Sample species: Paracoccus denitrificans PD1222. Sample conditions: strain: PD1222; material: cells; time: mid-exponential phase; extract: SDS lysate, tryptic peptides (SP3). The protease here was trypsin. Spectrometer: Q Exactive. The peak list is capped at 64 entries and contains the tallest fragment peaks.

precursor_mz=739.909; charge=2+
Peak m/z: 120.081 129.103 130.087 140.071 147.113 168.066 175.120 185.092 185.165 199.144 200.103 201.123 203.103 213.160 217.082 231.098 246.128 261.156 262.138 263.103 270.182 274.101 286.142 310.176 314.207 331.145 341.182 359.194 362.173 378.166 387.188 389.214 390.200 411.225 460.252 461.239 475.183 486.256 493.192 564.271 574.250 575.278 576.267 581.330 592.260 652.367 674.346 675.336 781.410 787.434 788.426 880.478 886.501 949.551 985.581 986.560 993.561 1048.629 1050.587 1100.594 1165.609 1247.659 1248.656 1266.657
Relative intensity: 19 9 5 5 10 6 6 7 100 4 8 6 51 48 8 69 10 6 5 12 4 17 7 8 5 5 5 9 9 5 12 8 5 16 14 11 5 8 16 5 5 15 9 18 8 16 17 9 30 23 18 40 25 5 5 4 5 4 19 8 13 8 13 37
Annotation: y1-H2O (129.103); y1-NH3 (130.087); y1 (147.113); a2 (185.165); internal-VT (201.123); b2 (213.160); internal-TD (217.082); internal-GLV (270.182); internal-TDG (274.101); internal-DGL (286.142); y2 (310.176); b3 (314.207); internal-TDGL (387.188); y3 (411.225); b5 (486.256); y5 (581.330); y6 (652.367); y7 (781.410); y8 (880.478); y9 (993.561); y10 (1050.587); y11 (1165.609); y12-H2O (1248.656); y12 (1266.657)
Best candidate: LVTDGLVEAGLTYK
Match probability: 99%
Modified residues: none; Matched intensity: 49%; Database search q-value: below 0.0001; From protein: Glycine--tRNA ligase beta subunit (glyS, A1AZF8); Position in protein: 28-41; Taxon: Paracoccus denitrificans; Residues the ladder does not order: L1-V2, G10-L11
Further peaks fit a co-eluting peptide: TEFDVVLVDAGANK (2+, m/z 739.38): b2 (231.098); y2 (261.156); b3 (378.166); y4 (389.214); y5 (460.252); b4 (493.192); y6 (575.278); b5 (592.260); y7 (674.346); y8 (787.434); y9 (886.501); y11 (1100.594); y12 (1247.659)